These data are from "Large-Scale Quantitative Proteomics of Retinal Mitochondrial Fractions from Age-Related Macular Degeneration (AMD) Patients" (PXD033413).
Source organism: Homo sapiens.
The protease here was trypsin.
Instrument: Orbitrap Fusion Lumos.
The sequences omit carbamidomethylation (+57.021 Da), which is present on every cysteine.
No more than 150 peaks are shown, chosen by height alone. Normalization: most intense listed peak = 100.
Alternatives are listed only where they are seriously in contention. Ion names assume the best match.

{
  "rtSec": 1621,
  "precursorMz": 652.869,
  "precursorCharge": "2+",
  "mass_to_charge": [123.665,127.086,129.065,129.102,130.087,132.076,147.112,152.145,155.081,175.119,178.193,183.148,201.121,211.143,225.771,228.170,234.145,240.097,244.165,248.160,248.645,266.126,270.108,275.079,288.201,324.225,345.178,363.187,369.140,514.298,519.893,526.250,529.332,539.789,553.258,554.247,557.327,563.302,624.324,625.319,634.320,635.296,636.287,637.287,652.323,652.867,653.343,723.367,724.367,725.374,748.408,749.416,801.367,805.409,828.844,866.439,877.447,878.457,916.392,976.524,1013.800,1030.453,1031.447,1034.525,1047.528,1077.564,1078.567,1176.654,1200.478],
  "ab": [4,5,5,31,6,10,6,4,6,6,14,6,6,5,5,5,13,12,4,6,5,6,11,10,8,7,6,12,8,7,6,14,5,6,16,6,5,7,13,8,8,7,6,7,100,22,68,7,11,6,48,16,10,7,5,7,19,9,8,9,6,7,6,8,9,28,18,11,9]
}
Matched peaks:
175.12,y1 +R
288.20,y2 +L
514.30,y4 +PE
748.41,y6 +PH
877.45,y7 +E
976.52,y8 +V
1077.56,y9 +T
228.17,b2 +KV
557.33,b5 +TVE
211.14,b2-NH3
529.33,a5
652.87,precursor++
749.42,y6 iso1
878.46,y7 iso1
1078.57,y9 iso1
Match: KVTVEPHPELR, probability 99%
Cleavages seen: 7 of 10
Protein match: Iron-sulfur cluster assembly factor IBA57, mitochondrial (IBA57, Q5T440)
Residues: 148-158
Protein's organism: Homo sapiens
Neutral mass: 1303.723 Da
Order not fixed by the main ion series: K1-V2, P6-H7, P8-E9